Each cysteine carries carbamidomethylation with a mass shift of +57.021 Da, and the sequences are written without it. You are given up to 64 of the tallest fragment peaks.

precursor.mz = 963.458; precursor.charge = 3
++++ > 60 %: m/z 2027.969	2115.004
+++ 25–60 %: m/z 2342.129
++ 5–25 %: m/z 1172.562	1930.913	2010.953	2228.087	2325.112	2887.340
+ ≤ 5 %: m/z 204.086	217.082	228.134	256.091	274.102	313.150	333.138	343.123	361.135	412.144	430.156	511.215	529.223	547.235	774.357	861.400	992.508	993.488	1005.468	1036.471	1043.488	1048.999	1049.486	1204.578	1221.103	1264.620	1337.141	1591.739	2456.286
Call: SEGSSVNLSPPLEQCVPDRGQQYQGR
Assignment confidence: 90%
PTMs: only the fixed ones
Monoisotopic mass: 2887.3519 Da
Bonds covered: 12 of 25
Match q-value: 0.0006
Protein: Prothrombin (F2, P00734)
Residues: 199-224
Neutral mass: 2887.352 Da
Order not shown by the fragments: S1-E2, P11-E13, Q14-V16, P17-D18, R19-R26
Marked peaks: {"b2": 217.082, "internal NL": 228.134, "b3-H2O": 256.091, "b3": 274.102, "a4": 333.138, "b4-H2O": 343.123, "b4": 361.135, "b5-H2O": 430.156, "b6-H2O": 529.223, "b6": 547.235, "b8": 774.357, "b9": 861.400, "y8": 992.508, "y18-H2O++": 1048.999, "y18-NH3++": 1049.486, "y10": 1204.578, "y21++": 1221.103, "y22++": 1264.620, "y13": 1591.739, "y16": 1930.913, "y17-NH3": 2010.953, "y17": 2027.969, "y18": 2115.004, "y19": 2228.087, "y20-NH3": 2325.112, "y20": 2342.129}

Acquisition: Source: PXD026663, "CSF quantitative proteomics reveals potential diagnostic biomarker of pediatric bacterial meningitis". Sample species: Homo sapiens. Recorded for this sample: material: cerebrospinal fluid. Protein cleavage by trypsin. The experiment used Q Exactive as its mass spectrometer. Where isotope peaks gave a fragment's charge, it was converted to its singly charged m/z.